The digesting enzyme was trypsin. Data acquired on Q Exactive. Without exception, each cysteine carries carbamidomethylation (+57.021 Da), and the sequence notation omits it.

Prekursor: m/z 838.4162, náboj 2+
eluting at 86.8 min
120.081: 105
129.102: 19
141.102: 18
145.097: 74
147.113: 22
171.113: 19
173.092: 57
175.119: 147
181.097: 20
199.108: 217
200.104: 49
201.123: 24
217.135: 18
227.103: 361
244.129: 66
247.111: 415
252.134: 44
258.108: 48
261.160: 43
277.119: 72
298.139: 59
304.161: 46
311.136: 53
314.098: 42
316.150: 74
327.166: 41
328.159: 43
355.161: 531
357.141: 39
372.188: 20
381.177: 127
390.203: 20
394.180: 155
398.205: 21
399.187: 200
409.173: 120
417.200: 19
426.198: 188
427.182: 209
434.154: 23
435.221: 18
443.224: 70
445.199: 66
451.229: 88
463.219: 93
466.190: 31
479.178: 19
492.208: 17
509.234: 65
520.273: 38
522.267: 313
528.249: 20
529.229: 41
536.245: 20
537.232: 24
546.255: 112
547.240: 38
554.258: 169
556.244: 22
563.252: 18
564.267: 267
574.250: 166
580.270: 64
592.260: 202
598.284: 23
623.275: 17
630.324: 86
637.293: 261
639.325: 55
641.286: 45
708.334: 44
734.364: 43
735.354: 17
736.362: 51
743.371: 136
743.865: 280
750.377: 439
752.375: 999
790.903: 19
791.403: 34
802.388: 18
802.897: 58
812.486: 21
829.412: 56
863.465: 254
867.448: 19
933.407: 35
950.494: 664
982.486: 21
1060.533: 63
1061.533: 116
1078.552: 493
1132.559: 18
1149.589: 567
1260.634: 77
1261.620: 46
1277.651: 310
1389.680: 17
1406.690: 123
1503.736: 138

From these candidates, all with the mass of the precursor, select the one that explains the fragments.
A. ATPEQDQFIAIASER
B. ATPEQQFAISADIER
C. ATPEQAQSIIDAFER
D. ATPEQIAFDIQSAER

C, that is, ATPEQAQSIIDAFER. Matched b and y fragment ions: 11 for A, 12 for B, 19 for C and 11 for D.

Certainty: high
Fragment assignments: 120.081: immonium F; 145.097: a2+; 171.113: internal-TP-CO; 173.092: b2+; 175.119: y1+; 181.097: internal-TP-H2O; 199.108: internal-TP; 200.104: internal-QA; 201.123: internal-SI; 227.103: internal-PE; 252.134: b3-H2O+; 258.108: internal-EQ; 277.119: internal-FE; 304.161: y2+; 328.159: internal-QAQ; 355.161: internal-PEQ; 381.177: b4-H2O+; 399.187: b4+; 426.198: internal-PEQA; 451.229: y3+; 509.234: b5-H2O+; 522.267: y4+; 554.258: internal-PEQAQ; 580.270: b6-H2O+; 598.284: b6+; 630.324: y11-H2O++; 637.293: y5+; 639.325: y11++; 641.286: internal-PEQAQS; 708.334: b7-H2O+; 743.371: y13-H2O++; 743.865: y13-NH3++; 750.377: y6+; 752.375: y13++; 802.897: y14++; 829.412: parent-H2O++; 863.465: y7+; 950.494: y8+; 1060.533: y9-H2O+; 1061.533: y9-NH3+; 1078.552: y9+; 1132.559: y10-NH3+; 1149.589: y10+; 1277.651: y11+; 1406.690: y12+; 1503.736: y13+